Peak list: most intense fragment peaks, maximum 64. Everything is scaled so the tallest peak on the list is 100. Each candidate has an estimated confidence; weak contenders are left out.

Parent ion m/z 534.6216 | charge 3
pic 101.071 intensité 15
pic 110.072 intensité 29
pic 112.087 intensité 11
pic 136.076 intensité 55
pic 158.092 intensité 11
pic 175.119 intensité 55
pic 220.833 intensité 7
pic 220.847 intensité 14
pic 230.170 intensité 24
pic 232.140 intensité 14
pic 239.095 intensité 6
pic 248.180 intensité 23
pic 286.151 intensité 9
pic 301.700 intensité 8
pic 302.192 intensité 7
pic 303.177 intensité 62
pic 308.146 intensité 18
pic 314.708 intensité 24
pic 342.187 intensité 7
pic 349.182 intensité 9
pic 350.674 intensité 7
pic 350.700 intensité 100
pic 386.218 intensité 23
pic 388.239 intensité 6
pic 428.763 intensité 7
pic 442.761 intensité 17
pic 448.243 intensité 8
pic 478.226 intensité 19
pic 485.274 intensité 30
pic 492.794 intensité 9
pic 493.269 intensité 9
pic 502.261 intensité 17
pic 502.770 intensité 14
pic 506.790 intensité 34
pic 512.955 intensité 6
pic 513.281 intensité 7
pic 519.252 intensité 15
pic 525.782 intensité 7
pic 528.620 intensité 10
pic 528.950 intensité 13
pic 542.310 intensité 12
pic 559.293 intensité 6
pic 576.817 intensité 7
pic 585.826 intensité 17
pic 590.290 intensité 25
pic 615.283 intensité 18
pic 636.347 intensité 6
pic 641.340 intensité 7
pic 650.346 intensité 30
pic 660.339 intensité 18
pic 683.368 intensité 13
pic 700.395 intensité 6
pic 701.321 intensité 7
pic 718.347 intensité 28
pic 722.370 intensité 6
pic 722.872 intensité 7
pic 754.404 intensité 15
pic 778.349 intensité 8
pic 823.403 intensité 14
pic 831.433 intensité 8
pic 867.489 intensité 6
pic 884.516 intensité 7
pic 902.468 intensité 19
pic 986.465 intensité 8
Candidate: [TMT6plex]-RAQDALQASEQR
Confidence: 99%
Lower-ranked matches: none in contention
Modified residues: a TMT 6/10/11-plex tag on the N-terminus | Molecular formula: C62[13C]4H113N22[15N]O23 | Precursor mass error: -3.4 ppm | Bond coverage: 8 of 11 | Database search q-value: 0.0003 | Precursor neutral mass: 1600.843 Da
What each peak is:
- 101.071: immonium Q
- 112.087: immonium R-NH3
- 158.092: y1-NH3
- 175.119: y1
- 230.170: tag ion
- 286.151: y2-NH3
- 303.177: y2
- 342.187: b4-NH3++
- 350.674: y6-H2O++
- 350.700: b4++
- 386.218: b5++
- 442.761: b6++
- 506.790: b7++
- 519.252: y4
- 528.620: parent-H2O+++
- 528.950: parent-NH3+++
- 542.310: b8++
- 576.817: b9-H2O++
- 585.826: b9++
- 590.290: y5
- 641.340: b10-H2O++
- 650.346: b10++
- 683.368: b4-NH3
- 700.395: b4
- 701.321: y6-NH3
- 718.347: y6
- 754.404: b5-NH3
- 831.433: y7
- 867.489: b6-NH3
- 884.516: b6
- 902.468: y8

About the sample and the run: The sample was prepared from Oceanidesulfovibrio marinus. Recorded for this sample: run type: fraction series; strain: CS1; material: cells. The enzyme used for digestion was trypsin. Note that the data were acquired on Q Exactive Plus with HCD fragmentation.